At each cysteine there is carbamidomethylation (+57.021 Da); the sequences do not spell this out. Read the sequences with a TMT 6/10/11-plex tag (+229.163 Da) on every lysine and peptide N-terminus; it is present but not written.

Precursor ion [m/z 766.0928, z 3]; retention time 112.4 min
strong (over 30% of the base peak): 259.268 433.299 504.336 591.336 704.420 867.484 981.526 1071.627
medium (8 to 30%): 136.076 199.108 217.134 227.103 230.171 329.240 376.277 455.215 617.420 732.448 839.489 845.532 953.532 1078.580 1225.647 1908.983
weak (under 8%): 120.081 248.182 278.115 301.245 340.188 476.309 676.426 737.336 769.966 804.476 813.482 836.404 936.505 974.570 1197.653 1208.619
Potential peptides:
- VFN[Deamidated]LYNPFPEIDIAGK - 99%
Modifications: deamidation on N3 | Elemental formula: C104[13C]8H168N20[15N]2O29 | Theoretical neutral mass: 2295.2557 Da | Error: +0.4 ppm | Share of listed intensity explained: 87% | Bond coverage: 15 of 15 | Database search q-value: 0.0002 | Order not shown by the fragments: none
Interpreted peaks: 120.081 [imm. F] | 136.076 [imm. Y] | 199.108 [int(PE-CO)] | 227.103 [int(PE)] | 230.171 [intact tag] | 278.115 [int(YN)] | 301.245 [a1] | 329.240 [b1] | 340.188 [int(PEI)] | 376.277 [y1] | 433.299 [y2] | 455.215 [int(PEID)] | 476.309 [b2] | 504.336 [y3] | 591.336 [b3] | 617.420 [y4] | 676.426 [a4] | 704.420 [b4] | 732.448 [y5] | 839.489 [a5] | 845.532 [y6] | 867.484 [b5] | 953.532 [a6] | 974.570 [y7] | 981.526 [b6] | 1071.627 [y8] | 1078.580 [b7] | 1197.653 [a8] | 1208.619 [b8-NH3] | 1225.647 [b8]

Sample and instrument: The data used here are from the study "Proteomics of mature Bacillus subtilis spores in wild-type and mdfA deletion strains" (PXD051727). The sample was prepared from Bacillus subtilis PY79. Sample conditions: strain: PY79; material: mature spores; extract: high pH reversed-phase peptide fraction; fraction: 6. Protease for the digest: trypsin. These spectra were measured on Orbitrap Fusion.